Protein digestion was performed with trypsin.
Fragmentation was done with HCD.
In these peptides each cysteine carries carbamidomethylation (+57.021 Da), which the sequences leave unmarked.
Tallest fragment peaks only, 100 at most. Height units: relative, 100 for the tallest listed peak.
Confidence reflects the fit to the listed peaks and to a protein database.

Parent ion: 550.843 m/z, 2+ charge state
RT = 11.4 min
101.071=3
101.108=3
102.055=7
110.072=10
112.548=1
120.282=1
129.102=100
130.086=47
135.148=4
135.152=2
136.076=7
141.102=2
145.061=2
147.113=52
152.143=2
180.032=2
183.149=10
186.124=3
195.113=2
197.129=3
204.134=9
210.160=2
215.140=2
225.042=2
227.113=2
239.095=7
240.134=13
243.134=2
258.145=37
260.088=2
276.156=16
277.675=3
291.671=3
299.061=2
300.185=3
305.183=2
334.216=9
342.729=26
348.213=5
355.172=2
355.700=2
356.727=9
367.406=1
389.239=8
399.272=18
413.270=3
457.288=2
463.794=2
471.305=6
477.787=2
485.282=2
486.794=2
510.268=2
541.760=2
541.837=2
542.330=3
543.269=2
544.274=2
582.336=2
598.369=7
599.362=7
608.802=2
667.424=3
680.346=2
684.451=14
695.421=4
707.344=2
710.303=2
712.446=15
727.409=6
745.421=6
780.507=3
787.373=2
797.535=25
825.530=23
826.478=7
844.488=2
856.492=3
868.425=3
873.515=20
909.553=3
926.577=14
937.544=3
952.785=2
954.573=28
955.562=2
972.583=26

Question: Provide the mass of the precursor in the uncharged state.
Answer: Mass (neutral) 1099.671 Da, computed as (m/z − 1.00728) × 2.

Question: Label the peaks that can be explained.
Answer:
m/z 147.11: y(1)
m/z 276.16: y(2)
m/z 389.24: y(3)
m/z 873.52: y(7)
m/z 972.58: y(8)
m/z 486.79: y(8)^2
m/z 471.31: b(4)
m/z 599.36: b(5)
m/z 300.19: b(5)^2
m/z 712.45: b(6)
m/z 356.73: b(6)^2
m/z 825.53: b(7)
m/z 413.27: b(7)^2
m/z 954.57: b(8)
m/z 477.79: b(8)^2
m/z 129.10: y(1)-H2O
m/z 130.09: y(1)-NH3
m/z 258.15: y(2)-H2O
m/z 856.49: y(7)-NH3
m/z 955.56: y(8)-NH3
m/z 210.16: b(2)-H2O
m/z 582.34: b(5)-NH3
m/z 291.67: b(5)-NH3^2
m/z 695.42: b(6)-NH3
m/z 348.21: b(6)-NH3^2
m/z 937.54: b(8)-NH3
m/z 101.11: a(1)
m/z 684.45: a(6)
m/z 797.54: a(7)
m/z 926.58: a(8)
m/z 541.84: precursor-H2O^2
m/z 542.33: precursor-NH3^2
m/z 215.14: int LE-CO
m/z 243.13: int LE
m/z 485.28: int SRQI
m/z 101.07: Imm-Q
m/z 102.06: Imm-E

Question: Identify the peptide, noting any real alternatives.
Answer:
1) KVSRQILEK (99%)

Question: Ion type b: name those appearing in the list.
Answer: b4, b5, b6, b7 and b8.

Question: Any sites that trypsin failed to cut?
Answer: Yes, 2; the enzyme did not cut after K1 and R4.

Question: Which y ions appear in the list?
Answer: y1, y2, y3, y7 and y8.

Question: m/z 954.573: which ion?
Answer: The peak at m/z 954.573 belongs to b(8), i.e. the first 8 residues (KVSRQILE), charge 1+.